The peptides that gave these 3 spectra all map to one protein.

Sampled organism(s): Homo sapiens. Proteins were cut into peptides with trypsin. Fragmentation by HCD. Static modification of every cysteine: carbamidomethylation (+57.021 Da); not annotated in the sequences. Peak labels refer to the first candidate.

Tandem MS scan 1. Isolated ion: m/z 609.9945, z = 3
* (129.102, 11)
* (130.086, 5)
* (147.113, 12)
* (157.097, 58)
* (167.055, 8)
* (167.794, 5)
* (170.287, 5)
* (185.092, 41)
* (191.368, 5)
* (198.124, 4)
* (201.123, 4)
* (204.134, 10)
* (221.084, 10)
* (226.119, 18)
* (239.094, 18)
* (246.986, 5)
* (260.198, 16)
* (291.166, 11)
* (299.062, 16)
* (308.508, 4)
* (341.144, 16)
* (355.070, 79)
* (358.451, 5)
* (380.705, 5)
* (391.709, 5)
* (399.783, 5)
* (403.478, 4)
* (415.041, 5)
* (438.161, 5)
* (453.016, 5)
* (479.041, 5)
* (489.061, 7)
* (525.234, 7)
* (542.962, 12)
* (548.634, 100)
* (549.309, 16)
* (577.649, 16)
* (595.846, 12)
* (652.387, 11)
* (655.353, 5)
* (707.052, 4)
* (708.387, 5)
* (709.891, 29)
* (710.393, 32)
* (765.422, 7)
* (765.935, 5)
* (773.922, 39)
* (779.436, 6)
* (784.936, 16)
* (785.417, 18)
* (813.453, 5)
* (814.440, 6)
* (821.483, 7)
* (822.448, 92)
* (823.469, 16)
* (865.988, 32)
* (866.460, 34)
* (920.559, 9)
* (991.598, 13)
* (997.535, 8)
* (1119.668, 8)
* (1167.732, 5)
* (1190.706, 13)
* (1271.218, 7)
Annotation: 548.63 (y(15)^3), 822.45 (y(15)^2), 157.10 (a(2)), 185.09 (b(2)), 773.92 (y(14)^2), 710.39 (y(13)^2 iso1), 709.89 (y(13)^2), 341.14 (internal-PQD), 577.65 (y(16)^3), 147.11 (y(1)), 652.39 (y(12)^2), 129.10 (y(1)-18), 291.17 (y(3)), 204.13 (y(2)), 525.23 (b(5)), 813.45 (y(15)-18^2), 130.09 (y(1)-17), 708.39 (y(6))
Best candidate: PSPQDIAQAVLRNFSGK
P(correct): 0.99

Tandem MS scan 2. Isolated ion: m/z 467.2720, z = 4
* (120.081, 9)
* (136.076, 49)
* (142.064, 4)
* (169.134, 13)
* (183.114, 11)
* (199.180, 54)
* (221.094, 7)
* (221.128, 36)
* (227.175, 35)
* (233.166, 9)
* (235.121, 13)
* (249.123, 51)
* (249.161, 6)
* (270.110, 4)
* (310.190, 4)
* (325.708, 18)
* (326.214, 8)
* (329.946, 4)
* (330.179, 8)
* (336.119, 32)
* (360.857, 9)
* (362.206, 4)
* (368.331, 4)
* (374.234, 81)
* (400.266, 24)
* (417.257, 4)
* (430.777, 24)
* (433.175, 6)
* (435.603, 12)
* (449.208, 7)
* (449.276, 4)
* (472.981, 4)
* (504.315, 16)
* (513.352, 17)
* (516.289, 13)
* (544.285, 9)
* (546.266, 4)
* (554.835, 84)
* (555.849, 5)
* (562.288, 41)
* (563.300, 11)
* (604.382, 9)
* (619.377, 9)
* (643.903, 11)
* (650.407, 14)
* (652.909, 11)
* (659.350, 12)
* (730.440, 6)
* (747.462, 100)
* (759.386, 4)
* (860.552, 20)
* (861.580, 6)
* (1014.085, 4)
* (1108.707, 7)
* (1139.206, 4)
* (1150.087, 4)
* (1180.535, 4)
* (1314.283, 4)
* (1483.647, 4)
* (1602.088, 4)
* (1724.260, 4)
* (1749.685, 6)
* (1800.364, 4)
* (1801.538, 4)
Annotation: 747.46 (y(6)), 554.84 (y(9)^2), 374.23 (y(6)^2), 199.18 (a(2)), 249.12 (internal-TF), 136.08 (Y immonium), 562.29 (b(5)), 221.13 (internal-TF-28), 227.18 (b(2)), 336.12 (internal-YGD), 400.27 (y(3)), 430.78 (y(7)^2), 860.55 (y(7)), 325.71 (y(5)^2), 513.35 (y(4)), 504.32 (y(8)^2), 650.41 (y(5)), 235.12 (internal-PH), 435.60 (y(11)^3), 120.08 (F immonium), 221.09 (internal-YG), 433.18 (internal-YGDP), 730.44 (y(6)-17), 362.21 (internal-TFL), 270.11 (internal-GDP)
Best candidate: IIYGDPVTFLPHLPRK
P(correct): 0.99

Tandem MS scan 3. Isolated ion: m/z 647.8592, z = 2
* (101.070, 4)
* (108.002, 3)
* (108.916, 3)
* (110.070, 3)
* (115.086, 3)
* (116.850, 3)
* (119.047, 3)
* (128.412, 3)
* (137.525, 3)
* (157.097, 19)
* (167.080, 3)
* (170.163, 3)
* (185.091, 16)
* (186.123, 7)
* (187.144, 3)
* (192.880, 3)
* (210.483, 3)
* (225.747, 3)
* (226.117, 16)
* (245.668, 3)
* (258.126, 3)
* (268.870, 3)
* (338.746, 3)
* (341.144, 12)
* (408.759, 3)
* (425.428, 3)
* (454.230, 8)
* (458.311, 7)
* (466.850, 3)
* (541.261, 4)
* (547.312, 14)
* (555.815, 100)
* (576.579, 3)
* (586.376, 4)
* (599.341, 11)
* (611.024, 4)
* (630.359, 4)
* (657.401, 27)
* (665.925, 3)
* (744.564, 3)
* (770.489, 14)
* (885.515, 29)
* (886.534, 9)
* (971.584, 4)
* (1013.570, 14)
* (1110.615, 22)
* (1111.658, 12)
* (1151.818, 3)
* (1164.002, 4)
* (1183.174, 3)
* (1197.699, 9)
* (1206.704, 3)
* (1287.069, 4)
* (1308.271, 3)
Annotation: 555.82 (y(10)^2), 885.52 (y(8)), 657.40 (y(6)), 1110.62 (y(10)), 157.10 (a(2)), 185.09 (b(2)), 226.12 (internal-PQ), 547.31 (y(10)-17^2), 1013.57 (y(9)), 770.49 (y(7)), 341.14 (internal-PQD), 599.34 (y(11)^2), 454.23 (internal-PQDI), 458.31 (y(4)), 101.07 (Q immonium), 586.38 (y(5)), 167.08 (b(2)-18)
Best candidate: PSPQDIAQAVLR
P(correct): 0.99

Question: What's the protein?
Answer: E3 ubiquitin-protein ligase RNF213 (RNF213, Q63HN8).